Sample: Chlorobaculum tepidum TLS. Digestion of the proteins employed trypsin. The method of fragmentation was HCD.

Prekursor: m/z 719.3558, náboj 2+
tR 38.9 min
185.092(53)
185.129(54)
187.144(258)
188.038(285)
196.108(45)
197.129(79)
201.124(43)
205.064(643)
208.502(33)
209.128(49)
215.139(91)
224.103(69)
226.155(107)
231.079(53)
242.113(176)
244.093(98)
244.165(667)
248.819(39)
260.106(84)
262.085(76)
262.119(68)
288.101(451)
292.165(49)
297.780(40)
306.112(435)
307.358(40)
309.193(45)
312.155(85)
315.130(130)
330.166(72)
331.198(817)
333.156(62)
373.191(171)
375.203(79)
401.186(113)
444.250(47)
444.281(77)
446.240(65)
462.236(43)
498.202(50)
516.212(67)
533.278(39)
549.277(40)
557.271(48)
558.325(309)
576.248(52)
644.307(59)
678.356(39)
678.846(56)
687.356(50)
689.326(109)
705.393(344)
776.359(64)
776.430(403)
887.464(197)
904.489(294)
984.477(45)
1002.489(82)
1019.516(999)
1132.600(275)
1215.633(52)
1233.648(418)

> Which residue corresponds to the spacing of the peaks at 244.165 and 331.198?
Subtraction gives 87.033, which matches the residue mass of serine (S) (87.032).

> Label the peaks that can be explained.
y(2) at 244.165, y(3) at 331.198, y(4) at 444.281, y(5) at 558.325, y(6) at 705.393, y(7) at 776.430, y(8) at 904.489, y(9) at 1019.516, y(10) at 1132.600, y(11) at 1233.648, b(2) at 205.064, b(3) at 306.112, y(2)-H2O at 226.155, y(8)-NH3 at 887.464, y(9)-NH3 at 1002.489, y(11)-H2O at 1215.633, b(3)-CH4SO at 242.113, b(3)-H2O at 288.101, b(4)-H2O at 401.186, b(5)-H2O at 516.212, prec-CH4SO 2+ at 687.356, internal SP at 185.092, internal TL-CO at 187.144, internal TL-H2O at 197.129, internal IS at 201.124, internal TL at 215.139, internal DQ at 244.093, internal FN at 262.119, internal TLD-H2O at 312.155, internal DQA at 315.130, internal TLD at 330.166, internal AFN at 333.156, internal FNI at 375.203, internal AFNI at 446.240, internal FNIS at 462.236

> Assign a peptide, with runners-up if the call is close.
GM(+15.99)TLDQAFNISPK 99%

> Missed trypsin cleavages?
No missed sites.